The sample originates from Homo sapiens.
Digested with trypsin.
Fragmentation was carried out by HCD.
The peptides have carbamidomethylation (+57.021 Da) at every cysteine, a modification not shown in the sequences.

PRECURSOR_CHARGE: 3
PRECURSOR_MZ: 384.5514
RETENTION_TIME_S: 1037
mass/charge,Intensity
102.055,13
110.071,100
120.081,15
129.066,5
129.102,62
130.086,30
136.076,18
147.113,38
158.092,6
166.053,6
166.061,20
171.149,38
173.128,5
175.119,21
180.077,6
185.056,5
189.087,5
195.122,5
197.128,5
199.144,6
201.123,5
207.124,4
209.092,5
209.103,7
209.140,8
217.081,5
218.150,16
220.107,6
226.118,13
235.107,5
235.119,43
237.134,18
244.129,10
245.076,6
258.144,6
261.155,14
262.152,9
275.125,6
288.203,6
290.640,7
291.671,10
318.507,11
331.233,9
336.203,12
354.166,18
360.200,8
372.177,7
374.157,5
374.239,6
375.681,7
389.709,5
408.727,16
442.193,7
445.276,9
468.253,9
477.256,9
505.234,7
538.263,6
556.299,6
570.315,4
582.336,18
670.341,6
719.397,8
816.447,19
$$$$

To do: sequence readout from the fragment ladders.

The precursor m/z of 384.5514 at charge 3+ translates to a neutral mass of 1150.632 Da.

y series, C-terminal end first, starting from the mass of water plus a proton (19.018):
y1 147.113: +128.095 = K
y2 261.155: +114.042 = N
y3 374.239: +113.084 = L/I
y4 445.276: +71.037 = A
y5 582.336: +137.060 = H
y6 719.397: +137.061 = H
y7 816.447: +97.050 = P
Taking the last y ion from MH+ leaves 335.19 = an unassigned stretch

The b series goes from the N-terminus, and its starting value is a proton (1.007):
b2 199.144: +198.137 = possibly V + V
b3 336.203: +137.059 = H
b5 570.315: +234.112 = a mass that would fit A + Y, or F + S, or H + P

Partial sequence: [198.137]HPHHALNK. Each L may be isoleucine.

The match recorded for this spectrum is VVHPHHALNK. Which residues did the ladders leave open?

The gap of 198.137 is VV, calculated 198.137.
Its calculated mass is 1150.636 Da, and the precursor gives 1150.632.

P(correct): 0.99
Peak identities: imm(H) = 110.07, y1-H2O = 129.10, internal HP = 235.12, a2 = 171.15, y1 = 147.11, y1-NH3 = 130.09, y7 = 816.45, y5 = 582.34, internal VH = 237.13, y7++ = 408.73, y2 = 261.16, b3 = 336.20, y8+++ = 318.51, y5++ = 291.67, y2-NH3 = 244.13, y4 = 445.28, y8++ = 477.26, y6++ = 360.20, y6 = 719.40, internal VH-CO = 209.14, internal HPH = 372.18, internal HA = 209.10, y3 = 374.24, internal HH = 275.13, internal PHHAL = 556.30, b2 = 199.14, internal PHHALN = 670.34, b7++ = 389.71, b5 = 570.32, internal HP-CO = 207.12